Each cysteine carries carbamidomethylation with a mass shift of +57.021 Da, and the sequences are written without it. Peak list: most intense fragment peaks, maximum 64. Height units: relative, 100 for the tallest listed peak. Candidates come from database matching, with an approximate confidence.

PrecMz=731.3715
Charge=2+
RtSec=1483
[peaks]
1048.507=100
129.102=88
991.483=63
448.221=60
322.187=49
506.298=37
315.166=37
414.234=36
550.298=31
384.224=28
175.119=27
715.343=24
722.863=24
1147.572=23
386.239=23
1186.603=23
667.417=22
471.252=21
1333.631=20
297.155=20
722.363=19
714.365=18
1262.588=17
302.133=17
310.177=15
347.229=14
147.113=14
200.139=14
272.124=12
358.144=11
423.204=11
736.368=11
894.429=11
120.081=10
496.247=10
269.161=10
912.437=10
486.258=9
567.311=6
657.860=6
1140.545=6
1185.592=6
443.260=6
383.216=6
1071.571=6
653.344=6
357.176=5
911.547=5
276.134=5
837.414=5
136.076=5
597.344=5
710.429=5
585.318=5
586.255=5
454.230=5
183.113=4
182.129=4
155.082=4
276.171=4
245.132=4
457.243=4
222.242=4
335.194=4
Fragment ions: y1 (175.119), y2 (322.187), y4 (550.298), y6 (736.368), y7 (837.414), y8 (894.429), y9 (991.483), y9++ (496.247), y10 (1048.507), y11 (1147.572), y12 (1262.588), y13 (1333.631), b2 (200.139), b3 (315.166), b4 (414.234), b5 (471.252), b10 (912.437), b12 (1140.545), b2-H2O (182.129), b2-NH3 (183.113), b3-H2O (297.155), b5-NH3 (454.230), a4 (386.239), a5 (443.260), parent-H2O++ (722.363), parent-NH3++ (722.863), int(GP) (155.082), int(DVG) (272.124), F immonium (120.081)
First choice: KADVGPGTADVEFR 99%
Modified residues: none | Formula: C63H100N18O22 | Error: +1.7 ppm | Source protein: Plectin/eS10 N-terminal domain-containing protein (PSYICH_LOCUS13341, A0A9P0GLL9) | Organism: Psylliodes chrysocephalus | Observed mass: 1460.728 Da

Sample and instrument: Derived from Psylliodes chrysocephalus. The study asks whether the microRNA pathway regulates obligatory summer dormancy (aestivation) in the cabbage stem flea beetle. Female adults fed dsRNA against Dicer-1 and Drosha, or control dsRNA against GFP, were sampled before aestivation (5 days) and during aestivation (15 days), with controls also at 30 days. Whole-body proteomes were compared by label-free quantification. The sample: material: whole body, adult females (pool of 4). Enzyme used for proteolysis: trypsin. The peptide ions were fragmented by HCD; the mass spectrometer was Q Exactive.